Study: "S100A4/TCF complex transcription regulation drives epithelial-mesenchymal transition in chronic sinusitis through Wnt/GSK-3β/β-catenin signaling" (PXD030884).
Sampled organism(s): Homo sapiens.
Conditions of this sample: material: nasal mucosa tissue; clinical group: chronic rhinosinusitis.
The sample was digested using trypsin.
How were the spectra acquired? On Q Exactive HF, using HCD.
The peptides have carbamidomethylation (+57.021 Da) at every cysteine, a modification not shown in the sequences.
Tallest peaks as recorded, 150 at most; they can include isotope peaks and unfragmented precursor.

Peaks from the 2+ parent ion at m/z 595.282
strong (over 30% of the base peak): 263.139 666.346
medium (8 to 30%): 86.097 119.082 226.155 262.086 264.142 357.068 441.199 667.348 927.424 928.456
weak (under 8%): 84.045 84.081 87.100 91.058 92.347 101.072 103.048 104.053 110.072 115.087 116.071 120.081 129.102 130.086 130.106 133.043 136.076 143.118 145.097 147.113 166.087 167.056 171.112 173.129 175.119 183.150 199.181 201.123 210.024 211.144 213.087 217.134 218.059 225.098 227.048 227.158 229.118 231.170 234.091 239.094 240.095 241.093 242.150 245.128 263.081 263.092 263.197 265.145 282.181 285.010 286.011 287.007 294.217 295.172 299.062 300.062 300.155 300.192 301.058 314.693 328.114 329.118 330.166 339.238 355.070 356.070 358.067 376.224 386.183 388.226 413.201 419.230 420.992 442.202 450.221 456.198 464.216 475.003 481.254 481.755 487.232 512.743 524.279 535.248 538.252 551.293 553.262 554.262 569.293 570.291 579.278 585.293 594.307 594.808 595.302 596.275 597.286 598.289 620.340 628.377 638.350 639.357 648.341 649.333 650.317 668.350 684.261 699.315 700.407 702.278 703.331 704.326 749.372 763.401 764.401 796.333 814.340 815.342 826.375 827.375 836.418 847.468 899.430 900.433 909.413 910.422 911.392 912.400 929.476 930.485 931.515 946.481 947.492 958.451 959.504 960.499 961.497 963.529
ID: TCPKPDDLPF
Reliability: 98%
Molecular formula: C53H80N12O17S
Share of listed intensity explained: 60%
Source protein: Beta-2-glycoprotein 1 (APOH, P02749)
Position in protein: 22-31
Taxon: Homo sapiens
Observed mass: 1188.549 Da
Peptide ends: one end was not made by the enzyme
Explained peaks: 166.087 y1; 263.139 y2; 376.224 y3; 703.331 y6; 262.086 b2; 487.232 b4; 699.315 b6; 814.340 b7; 927.424 b8; 464.216 b8(2+); 512.743 b9(2+); 245.128 y2-H2O; 796.333 b7-H2O; 909.413 b8-H2O; 234.091 a2; 899.430 a8; 183.150 LP-CO internal; 201.123 DL-CO internal; 211.144 LP internal; 213.087 PD internal; 226.155 PK internal; 229.118 DL internal; 328.114 PDD internal; 386.183 CPK internal; 441.199 PDDL internal; 538.252 PDDLP internal; 553.262 PKPDD internal; 666.346 PKPDDL internal; 84.081 immonium K-NH3; 86.097 immonium L/I; 120.081 immonium F; 133.043 immonium C(cam); 87.100 immonium L/I M+1; 227.158 PK internal M+1; 263.092 b2 M+1; 264.142 y2 M+1; 265.145 y2 M+2; 329.118 PDD internal M+1; 442.202 PDDL internal M+1; 554.262 PKPDD internal M+1; 667.348 PKPDDL internal M+1; 668.350 PKPDDL internal M+2; 815.342 b7 M+1; 900.433 a8 M+1; 910.422 b8-H2O M+1